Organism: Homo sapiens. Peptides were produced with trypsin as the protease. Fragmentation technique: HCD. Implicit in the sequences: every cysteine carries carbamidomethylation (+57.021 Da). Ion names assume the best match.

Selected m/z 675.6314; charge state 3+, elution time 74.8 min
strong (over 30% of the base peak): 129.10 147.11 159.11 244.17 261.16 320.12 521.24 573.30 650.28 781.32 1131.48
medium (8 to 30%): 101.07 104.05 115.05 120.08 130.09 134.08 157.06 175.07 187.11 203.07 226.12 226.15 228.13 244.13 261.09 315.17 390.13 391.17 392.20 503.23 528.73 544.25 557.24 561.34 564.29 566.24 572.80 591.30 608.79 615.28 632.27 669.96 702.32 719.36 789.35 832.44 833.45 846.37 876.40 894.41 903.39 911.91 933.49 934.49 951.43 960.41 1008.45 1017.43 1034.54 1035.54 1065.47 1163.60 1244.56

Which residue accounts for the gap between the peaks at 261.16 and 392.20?
The match is methionine (M): gap 131.04, residue mass 131.04.

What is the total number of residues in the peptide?
Residues: 21.

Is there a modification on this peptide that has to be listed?
No modification to report.

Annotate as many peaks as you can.
147.11 is y1 +K, 261.16 is y2 +N, 392.20 is y3 +M, 521.24 is y4 +E, 650.28 is y5 +E, 781.32 is y6 +M, 391.17 is y6²⁺, 894.41 is y7 +L, 951.43 is y8 +G, 1008.45 is y9 +G, 1065.47 is y10 +G, 876.40 is y18²⁺, 911.91 is y19²⁺ +A, 203.07 is b2 +SD, 544.25 is b5 +ANR, 615.28 is b6 +A, 702.32 is b7 +S, 789.35 is b8 +S, 846.37 is b9 +G, 903.39 is b10 +G, 960.41 is b11 +G, 1017.43 is b12 +G, 1131.48 is b14 +GG, 566.24 is b14²⁺, 1244.56 is b15 +L, 129.10 is y1-H2O, 130.09 is y1-NH3, 244.13 is y2-NH3, 503.23 is y4-H2O, 632.27 is y5-H2O, 528.73 is b13-H2O²⁺, 557.24 is b14-H2O²⁺, 175.07 is a2, 115.05 is int(GG), 228.13 is int(GGL), 261.09 is int(ME), 390.13 is int(MEE), 104.05 is imm. M

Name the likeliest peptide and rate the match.
SDANRASSGGGGGGLMEEMNK [confident]